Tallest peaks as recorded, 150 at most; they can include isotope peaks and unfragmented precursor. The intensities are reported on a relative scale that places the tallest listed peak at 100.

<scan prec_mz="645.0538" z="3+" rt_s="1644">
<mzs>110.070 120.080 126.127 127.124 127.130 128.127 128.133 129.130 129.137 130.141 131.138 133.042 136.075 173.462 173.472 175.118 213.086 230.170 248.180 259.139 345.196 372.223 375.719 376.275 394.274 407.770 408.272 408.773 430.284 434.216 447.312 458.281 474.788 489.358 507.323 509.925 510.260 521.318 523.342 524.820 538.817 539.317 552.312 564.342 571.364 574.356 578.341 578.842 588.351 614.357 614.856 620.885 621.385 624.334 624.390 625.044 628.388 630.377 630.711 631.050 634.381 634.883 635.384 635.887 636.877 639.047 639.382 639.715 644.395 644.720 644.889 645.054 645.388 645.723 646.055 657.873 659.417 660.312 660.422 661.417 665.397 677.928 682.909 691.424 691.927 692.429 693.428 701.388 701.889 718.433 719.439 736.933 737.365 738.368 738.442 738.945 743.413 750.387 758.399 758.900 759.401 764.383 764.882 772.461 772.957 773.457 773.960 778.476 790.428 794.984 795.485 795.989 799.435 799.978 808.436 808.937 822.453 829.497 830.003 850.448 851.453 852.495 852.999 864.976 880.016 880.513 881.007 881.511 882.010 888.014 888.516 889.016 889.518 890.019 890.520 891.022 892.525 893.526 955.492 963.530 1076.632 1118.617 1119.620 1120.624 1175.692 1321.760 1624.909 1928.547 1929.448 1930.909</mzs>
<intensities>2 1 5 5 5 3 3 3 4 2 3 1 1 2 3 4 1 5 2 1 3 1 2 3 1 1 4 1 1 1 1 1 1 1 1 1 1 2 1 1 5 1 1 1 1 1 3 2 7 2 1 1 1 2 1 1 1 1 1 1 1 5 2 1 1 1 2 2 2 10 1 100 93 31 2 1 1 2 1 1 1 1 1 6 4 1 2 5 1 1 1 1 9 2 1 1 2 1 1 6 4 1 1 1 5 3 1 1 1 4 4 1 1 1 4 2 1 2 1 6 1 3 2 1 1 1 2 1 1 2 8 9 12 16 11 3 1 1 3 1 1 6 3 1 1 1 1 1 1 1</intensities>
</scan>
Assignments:
126.127	reporter ion
127.124	reporter ion
127.130	reporter ion
128.127	reporter ion
128.133	reporter ion
129.130	reporter ion
129.137	reporter ion
130.141	reporter ion
131.138	reporter ion
136.075	immonium Y
175.118	y_1+
230.170	whole tag
259.139	y_2-NH3+
345.196	b_1+
372.223	y_3-NH3+
408.272	b_3++
408.773	b_3++ 13C
430.284	a_2+
458.281	b_2+
521.318	b_5++
552.312	y_4+
578.341	b_6++
578.842	b_6++ 13C
634.883	b_7++
635.384	b_7++ 13C
635.887	b_7++ 13C2
639.047	prec-H2O+++
639.382	prec-NH3+++
639.715	prec-NH3+++ 13C
645.054	prec+++
645.388	prec+++ 13C
645.723	prec+++ 13C2
646.055	prec+++ 13C3
665.397	y_5+
682.909	b_8-NH3++
691.424	b_8++
691.927	b_8++ 13C
692.429	b_8++ 13C2
738.442	y_10++
738.945	y_10++ 13C
772.957	b_9++
773.457	b_9++ 13C
773.960	b_9++ 13C2
778.476	y_6+
794.984	y_11++
795.485	y_11++ 13C
795.989	y_11++ 13C2
829.497	b_10++
830.003	b_10++ 13C
880.016	b_11++
880.513	b_11++ 13C
881.007	b_11++ 13C2
881.511	b_11++ 13C3
892.525	y_7+
893.526	y_7+ 13C
1118.617	y_9+
1119.620	y_9+ 13C
1120.624	y_9+ 13C2
Suggested sequence: (tmt)-DLK(tmt)PENLLYLTR
Confidence: high, 99%
PTMs: a TMT 6/10/11-plex tag on the N-terminus and a TMT 6/10/11-plex tag on K3 | Theoretical neutral mass: 1932.1450 Da | Precursor error: -2.8 ppm | Matched intensity: 64% | Cleavages seen: 10 of 11 | Protein match: calcium/calmodulin-dependent protein kinase (CTHT_0057770, G0SCM6) | Taxon: Chaetomium thermophilum | Measured neutral mass: 1932.140 Da

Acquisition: Sample origin: Thermochaetoides thermophila. The proteins underwent trypsin digestion. Instrument: Q Exactive Plus, HCD.